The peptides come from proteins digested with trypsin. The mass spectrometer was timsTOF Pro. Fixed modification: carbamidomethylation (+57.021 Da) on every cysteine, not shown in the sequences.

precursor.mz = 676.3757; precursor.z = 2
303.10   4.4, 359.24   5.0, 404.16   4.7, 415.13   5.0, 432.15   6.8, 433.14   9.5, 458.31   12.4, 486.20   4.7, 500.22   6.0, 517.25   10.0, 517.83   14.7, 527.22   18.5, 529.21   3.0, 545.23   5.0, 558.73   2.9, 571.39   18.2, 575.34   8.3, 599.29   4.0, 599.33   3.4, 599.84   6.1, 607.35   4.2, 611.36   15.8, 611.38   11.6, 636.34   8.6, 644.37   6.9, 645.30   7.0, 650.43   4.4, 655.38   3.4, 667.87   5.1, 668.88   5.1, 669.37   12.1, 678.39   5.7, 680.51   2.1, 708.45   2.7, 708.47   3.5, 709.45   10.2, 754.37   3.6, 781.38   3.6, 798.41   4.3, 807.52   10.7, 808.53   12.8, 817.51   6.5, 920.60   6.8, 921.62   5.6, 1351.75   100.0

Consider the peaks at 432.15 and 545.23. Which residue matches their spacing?
The residue matching the gap of 113.08 is leucine or isoleucine (L/I), residue mass 113.08.

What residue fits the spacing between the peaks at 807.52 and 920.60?
The gap is 113.08, which matches leucine or isoleucine (L/I), residue mass 113.08.

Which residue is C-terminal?
That is arginine (R).

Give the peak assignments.
y3 at 359.24 | y4 at 458.31 | y5 at 571.39 | y6 at 708.45 | y7 at 807.52 | y8 at 920.60 | y9²⁺ at 517.83 | y10²⁺ at 575.34 | b4 at 432.15 | b5 at 545.23 | b7 at 781.38 | b4-NH3 at 415.13 | b5-H2O at 527.22 | a4 at 404.16 | prec-NH3²⁺ at 667.87 | prec at 1351.75

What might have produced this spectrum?
1) MADNIVHLVLAR (high)

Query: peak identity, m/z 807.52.
The peak at m/z 807.52 comes from y7, that is, the last 7 residues (VHLVLAR), charge 1+.

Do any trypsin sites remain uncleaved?
No, none.

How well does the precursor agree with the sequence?
The calculated m/z is 676.3794, so the error is -5.4 ppm.